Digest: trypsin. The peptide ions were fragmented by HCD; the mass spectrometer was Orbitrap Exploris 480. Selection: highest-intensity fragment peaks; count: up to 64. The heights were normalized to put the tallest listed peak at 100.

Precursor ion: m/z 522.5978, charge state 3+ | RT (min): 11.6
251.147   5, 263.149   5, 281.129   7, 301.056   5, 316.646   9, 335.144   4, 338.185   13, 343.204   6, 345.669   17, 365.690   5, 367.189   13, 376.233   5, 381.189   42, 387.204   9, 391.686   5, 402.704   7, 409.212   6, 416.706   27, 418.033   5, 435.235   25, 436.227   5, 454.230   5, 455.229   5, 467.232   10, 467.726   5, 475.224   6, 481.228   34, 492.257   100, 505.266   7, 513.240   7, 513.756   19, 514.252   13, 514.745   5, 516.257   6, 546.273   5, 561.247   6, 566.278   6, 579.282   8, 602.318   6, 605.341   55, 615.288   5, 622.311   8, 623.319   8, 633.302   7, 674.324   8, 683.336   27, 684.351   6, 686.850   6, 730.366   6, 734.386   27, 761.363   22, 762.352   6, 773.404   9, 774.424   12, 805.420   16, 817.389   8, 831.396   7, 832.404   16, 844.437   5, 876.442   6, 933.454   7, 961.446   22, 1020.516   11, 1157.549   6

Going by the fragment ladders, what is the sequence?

The neutral mass is 1564.772 Da for the 3+ precursor at m/z 522.5978.

y fragments, read from the C-terminus, starting with one water and one proton (19.018):
y ion 435.235: +416.217 = unidentified residues
y ion 492.257: +57.022 = G
y ion 605.341: +113.084 = L/I
y ion 734.386: +129.045 = E
y ion 805.420: +71.034 = A
y ion 876.442: +71.022 = A
y ion 1157.549: +281.107 = unidentified residues
What remains between the final y ion and the whole peptide (MH+)? 408.23 = unidentified residues

Reading the b ions from the N-terminus, with a proton (1.007) as the start:
b ion 338.185: +337.178 = unidentified residues
b ion 409.212: +71.027 = A
b ion 546.273: +137.061 = H
b ion 633.302: +87.029 = S
b ion 761.363: +128.061 = a gap, perhaps Q, or A + G
b ion 832.404: +71.041 = A
b ion 961.446: +129.042 = E

From b 633.302, y 876.442 and the neutral mass: 57.04 = G

Putting the steps together: [337.178]AHSGAAELG[416.217]. This is not a full sequence. L stands for leucine or isoleucine, which have the same mass.

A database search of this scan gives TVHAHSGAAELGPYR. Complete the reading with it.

TVH weighs 337.175, for the gap of 337.178.
PYR weighs 416.217, for the gap of 416.217.
Whole peptide: calculated 1564.775 Da, measured 1564.772.

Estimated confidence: secure, 99%
Fragment ions:
338.185	b3
345.669	b7++
381.189	b8++
409.212	b4
416.706	b9++
435.235	y3
475.224	y4-NH3
481.228	b10++
492.257	y4
546.273	b5
566.278	b12++
579.282	y11++
605.341	y5
615.288	b6-H2O
633.302	b6
674.324	y13-H2O++
683.336	y13++
734.386	y6
761.363	b8
805.420	y7
832.404	b9
876.442	y8
933.454	a10
961.446	b10
1020.516	y10
1157.549	y11